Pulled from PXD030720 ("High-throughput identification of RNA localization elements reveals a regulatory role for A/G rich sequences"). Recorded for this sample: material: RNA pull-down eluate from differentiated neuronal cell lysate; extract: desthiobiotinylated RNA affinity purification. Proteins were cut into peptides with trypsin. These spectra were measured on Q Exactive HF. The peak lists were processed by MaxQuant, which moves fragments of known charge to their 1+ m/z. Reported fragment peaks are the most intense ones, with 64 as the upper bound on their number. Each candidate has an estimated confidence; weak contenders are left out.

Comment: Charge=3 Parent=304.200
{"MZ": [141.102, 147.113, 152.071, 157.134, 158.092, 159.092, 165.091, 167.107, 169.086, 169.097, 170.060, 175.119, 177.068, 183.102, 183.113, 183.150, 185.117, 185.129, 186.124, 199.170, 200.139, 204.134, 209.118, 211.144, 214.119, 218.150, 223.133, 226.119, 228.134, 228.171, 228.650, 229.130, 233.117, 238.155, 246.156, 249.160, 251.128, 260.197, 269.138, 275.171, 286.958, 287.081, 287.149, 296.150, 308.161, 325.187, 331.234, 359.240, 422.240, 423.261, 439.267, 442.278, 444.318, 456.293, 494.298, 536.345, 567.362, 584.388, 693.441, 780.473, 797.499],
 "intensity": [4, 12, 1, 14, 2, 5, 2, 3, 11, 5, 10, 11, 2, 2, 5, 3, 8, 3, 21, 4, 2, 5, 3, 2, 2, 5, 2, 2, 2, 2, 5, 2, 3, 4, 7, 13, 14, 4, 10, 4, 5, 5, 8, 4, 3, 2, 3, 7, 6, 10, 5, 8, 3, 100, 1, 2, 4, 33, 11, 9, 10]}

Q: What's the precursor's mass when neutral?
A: The expression (m/z − 1.00728) × 3 evaluates to 909.578 Da.

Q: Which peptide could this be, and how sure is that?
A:
* LNVKPLAR | 99%

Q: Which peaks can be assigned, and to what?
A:
456.29: y4
584.39: y5
186.12: int NV-CO
157.13: int LA-CO
175.12: y1
797.50: y7
780.47: y7-NH3
246.16: y2
359.24: y3
439.27: y4-NH3
228.65: y4++
567.36: y5-NH3
183.15: int PL-CO
185.13: int LA
228.13: b2
214.12: int NV
228.17: int VK
200.14: a2
158.09: y1-NH3
229.13: y2-NH3
211.14: int PL